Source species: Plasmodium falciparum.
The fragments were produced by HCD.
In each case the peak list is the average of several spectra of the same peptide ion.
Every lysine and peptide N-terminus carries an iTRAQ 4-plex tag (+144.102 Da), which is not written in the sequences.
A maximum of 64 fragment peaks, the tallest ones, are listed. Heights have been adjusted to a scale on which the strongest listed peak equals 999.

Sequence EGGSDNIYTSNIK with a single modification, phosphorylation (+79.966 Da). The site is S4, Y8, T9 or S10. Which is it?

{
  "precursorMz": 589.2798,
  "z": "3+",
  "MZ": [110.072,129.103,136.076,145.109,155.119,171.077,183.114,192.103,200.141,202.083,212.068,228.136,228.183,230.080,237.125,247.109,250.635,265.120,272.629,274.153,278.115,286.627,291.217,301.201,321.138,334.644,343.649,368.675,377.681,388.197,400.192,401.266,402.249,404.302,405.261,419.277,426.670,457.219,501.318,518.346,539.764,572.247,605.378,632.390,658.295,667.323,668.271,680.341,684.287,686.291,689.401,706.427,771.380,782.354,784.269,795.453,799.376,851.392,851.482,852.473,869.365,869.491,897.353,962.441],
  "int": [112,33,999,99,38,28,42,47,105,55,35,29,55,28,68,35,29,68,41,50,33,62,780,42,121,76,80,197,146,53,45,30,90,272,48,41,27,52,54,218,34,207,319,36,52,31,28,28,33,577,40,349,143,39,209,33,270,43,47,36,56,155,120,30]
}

The site is S4, and the peptide is written EGGS[+79.9663]DNIYTSNIK. Placement on S4 fits b6 at 784.269, y6 at 869.491 and b7 at 897.353; placement on Y8 does not. Placement on S4 fits y5 at 706.427, b6 at 784.269 and y6 at 869.491; placement on T9 does not. The evidence from y4 at 605.378, y5 at 706.427 and b6 at 784.269 fits S4 and not S10.

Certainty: 0.99
Interpreted peaks: 136.076 Imm-Y, 291.217 y1, 686.291 b6-H3PO4, 706.427 y5, 605.378 y4, 404.302 y2, 799.376 b7-H3PO4, 518.346 y3, 784.269 b6, 572.247 b5-H3PO4, 869.491 y6, 897.353 b7, 200.141 int. NI-CO, 145.109 whole tag, 265.120 int. YT, 237.125 int. YT-CO, 869.365 a7, 202.083 int. SN, 501.318 y3-NH3, 388.197 b3, 457.219 b4-H3PO4, 274.153 b1, 851.482 y6-H2O, 689.401 y5-NH3, 852.473 y6-H2O M+1, 247.109 int. YT-H2O, 962.441 b8-H3PO4, 228.136 int. NI, 230.080 int. DN